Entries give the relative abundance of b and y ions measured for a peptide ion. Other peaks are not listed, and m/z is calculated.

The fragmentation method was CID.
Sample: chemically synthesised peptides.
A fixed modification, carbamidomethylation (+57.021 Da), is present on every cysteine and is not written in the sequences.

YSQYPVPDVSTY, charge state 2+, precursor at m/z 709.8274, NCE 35
251.103	2	b2
283.129	26	y2
370.161	33	y3
379.161	46	b3
469.229	24	y4
542.225	217	b4
584.256	18	y5
639.277	18	b5
681.309	999	y6
738.346	712	b6
780.377	18	y7
835.398	24	b7
877.430	284	y8
950.425	47	b8
1040.494	18	y9
1049.494	68	b9
1136.526	26	b10
1168.552	1	y10
1237.573	33	b11
1255.584	1	y11

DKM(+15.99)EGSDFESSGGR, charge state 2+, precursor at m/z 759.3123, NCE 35
232.140	11	y2
244.129	88	b2
289.162	57	y3
370.172	15	y7 2+
376.194	96	y4
390.147	4	b7 2+
391.165	51	b3
463.226	419	y5
471.202	6	y9 2+
499.712	46	y10 2+
520.207	111	b4
528.203	3	b9 2+
564.234	11	y11 2+
577.229	38	b5
592.269	212	y6
615.235	5	b11 2+
637.751	183	y12 2+
664.261	64	b6
672.256	13	b13 2+
701.799	999	y13 2+
739.337	770	y7
779.288	279	b7
854.364	303	y8
926.356	48	b8
941.396	255	y9
998.417	949	y10
1055.399	120	b9
1127.460	670	y11
1142.431	41	b10
1229.463	35	b11
1274.495	471	y12
1286.484	10	b12
1343.506	16	b13

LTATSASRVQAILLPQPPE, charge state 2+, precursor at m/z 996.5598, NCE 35
286.176	1	b3
342.166	567	y3
387.224	10	b4
444.251	6	b9 2+
470.225	19	y4
474.256	11	b5
508.280	12	b10 2+
545.293	5	b6
567.277	514	y5
600.341	30	b12 2+
632.325	18	b7
656.883	57	b13 2+
680.361	384	y6
713.425	19	b14 2+
724.417	18	y13 2+
759.936	31	y14 2+
788.426	39	b8
793.445	149	y7
803.452	20	y15 2+
825.981	81	b16 2+
874.507	148	b17 2+
887.495	77	b9
889.494	63	y17 2+
906.529	111	y8
923.033	82	b18 2+
977.567	58	y9
1015.553	54	b10
1086.590	67	b11
1105.625	27	y10
1199.674	322	b12
1204.694	18	y11
1312.758	458	b13
1360.795	6	y12
1425.842	999	b14
1447.827	15	y13
1518.864	19	y14
1522.895	10	b15
1650.954	380	b16

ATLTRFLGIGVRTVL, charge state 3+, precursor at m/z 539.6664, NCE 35
173.092	24	b2
231.170	9	y2
272.166	3	b5 2+
286.176	6	b3
294.197	11	y5 2+
322.708	72	y6 2+
332.218	16	y3
345.700	7	b6 2+
379.250	91	y7 2+
387.224	16	b4
402.242	131	b7 2+
407.761	66	y8 2+
430.753	71	b8 2+
464.303	42	y9 2+
487.295	650	b9 2+
488.319	292	y4
515.806	254	b10 2+
543.325	12	b5
565.340	73	b11 2+
587.388	183	y5
615.888	24	y11 2+
643.391	90	b12 2+
644.409	662	y6
666.411	103	y12 2+
690.393	37	b6
693.914	253	b13 2+
722.954	292	y13 2+
743.449	999	b14 2+
757.493	29	y7
773.477	14	y14 2+
803.477	84	b7
814.515	170	y8
860.499	140	b8
927.599	3	y9
973.583	38	b9
1030.604	5	b10
1074.667	1	y10
1129.673	1	b11

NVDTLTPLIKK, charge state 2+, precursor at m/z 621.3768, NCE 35
214.119	140	b2
275.208	73	y2
329.146	68	b3
350.242	2	y6 2+
388.292	27	y3
406.784	8	y7 2+
430.193	107	b4
457.308	49	y8 2+
501.376	11	y4
514.821	531	y9 2+
543.277	81	b5
548.324	5	b10 2+
564.355	146	y10 2+
598.429	403	y5
644.325	102	b6
699.476	529	y6
812.560	267	y7
854.462	25	b8
913.608	340	y8
967.546	78	b9
1028.635	999	y9
1095.641	24	b10
1127.703	1	y10

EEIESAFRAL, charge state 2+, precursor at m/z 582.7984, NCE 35
203.139	217	y2
259.092	169	b2
289.176	9	y5 2+
359.240	632	y3
372.177	99	b3
397.214	42	y7 2+
453.756	168	y8 2+
481.733	191	b8 2+
501.219	133	b4
506.309	919	y4
517.251	999	b9 2+
577.346	330	y5
588.251	2	b5
659.288	126	b6
664.378	856	y6
793.420	500	y7
806.357	118	b7
906.504	246	y8
962.458	303	b8
1033.495	86	b9
1035.547	12	y9

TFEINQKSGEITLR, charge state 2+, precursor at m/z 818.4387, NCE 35
249.123	71	b2
288.203	24	y2
378.166	197	b3
388.219	6	y7 2+
389.251	126	y3
431.227	6	b7 2+
452.267	13	y8 2+
491.250	57	b4
502.335	238	y4
503.254	67	b9 2+
516.296	17	y9 2+
567.775	1	b10 2+
573.317	138	y10 2+
605.293	44	b5
624.317	10	b11 2+
629.859	405	y11 2+
631.377	102	y5
688.399	370	y6
694.381	376	y12 2+
731.383	8	b13 2+
733.352	85	b6
767.915	84	y13 2+
775.431	999	y7
861.446	37	b7
903.526	550	y8
948.479	92	b8
1005.500	17	b9
1031.584	263	y9
1134.543	84	b10
1145.627	514	y10
1247.627	40	b11
1258.711	109	y11
1348.674	14	b12
1387.754	47	y12
1461.758	37	b13
1534.822	1	y13

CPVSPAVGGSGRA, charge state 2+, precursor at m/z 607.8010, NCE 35
246.156	7	y2
258.091	52	b2
302.164	9	y7 2+
303.178	15	y3
357.159	449	b3
386.209	176	y9 2+
390.210	21	y4
429.725	41	y10 2+
444.191	340	b4
447.231	66	y5
479.259	27	y11 2+
504.252	417	y6
527.786	121	y12 2+
541.244	52	b5
563.277	85	b12 2+
603.321	62	y7
612.281	4	b6
674.358	44	y8
711.349	121	b7
768.371	24	b8
771.411	999	y9
825.392	10	b9
858.443	599	y10
912.424	10	b10
957.511	144	y11
969.446	5	b11
1054.564	7	y12